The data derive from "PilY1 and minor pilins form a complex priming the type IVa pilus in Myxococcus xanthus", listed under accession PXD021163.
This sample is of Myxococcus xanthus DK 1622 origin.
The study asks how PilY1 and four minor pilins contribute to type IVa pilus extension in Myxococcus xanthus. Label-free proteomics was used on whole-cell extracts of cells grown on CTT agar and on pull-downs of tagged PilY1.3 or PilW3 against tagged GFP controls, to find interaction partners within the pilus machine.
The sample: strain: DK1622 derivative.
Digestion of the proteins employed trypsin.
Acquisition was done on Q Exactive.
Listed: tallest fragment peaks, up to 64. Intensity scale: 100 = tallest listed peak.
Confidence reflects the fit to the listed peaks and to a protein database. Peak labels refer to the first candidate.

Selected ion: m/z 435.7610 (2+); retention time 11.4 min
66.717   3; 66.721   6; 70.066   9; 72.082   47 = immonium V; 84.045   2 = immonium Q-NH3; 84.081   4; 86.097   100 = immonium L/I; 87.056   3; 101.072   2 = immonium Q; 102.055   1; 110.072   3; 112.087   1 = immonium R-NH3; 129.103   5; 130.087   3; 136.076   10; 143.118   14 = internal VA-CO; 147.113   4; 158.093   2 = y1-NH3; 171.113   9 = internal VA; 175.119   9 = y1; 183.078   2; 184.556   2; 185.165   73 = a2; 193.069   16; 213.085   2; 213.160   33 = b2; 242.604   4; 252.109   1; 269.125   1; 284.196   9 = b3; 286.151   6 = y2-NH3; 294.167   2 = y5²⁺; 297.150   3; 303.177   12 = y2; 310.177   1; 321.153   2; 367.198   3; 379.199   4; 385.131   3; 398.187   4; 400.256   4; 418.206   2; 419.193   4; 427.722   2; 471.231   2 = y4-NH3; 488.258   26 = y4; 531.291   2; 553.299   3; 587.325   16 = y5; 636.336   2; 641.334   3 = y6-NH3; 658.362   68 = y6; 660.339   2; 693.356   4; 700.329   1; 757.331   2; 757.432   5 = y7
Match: LVAVGQQR
Reliability: very high, 99%
Competing matches: nothing close
Molecular formula: C37H67N13O11 | Mass error: -1.0 ppm | Backbone bonds with an ion: 6 of 7 | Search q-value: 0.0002 | From protein: Uncharacterized protein (MXAN_4641, Q1D3G6) | Protein positions: 413-420 | Taxon: Myxococcus xanthus | Observed mass: 869.507 Da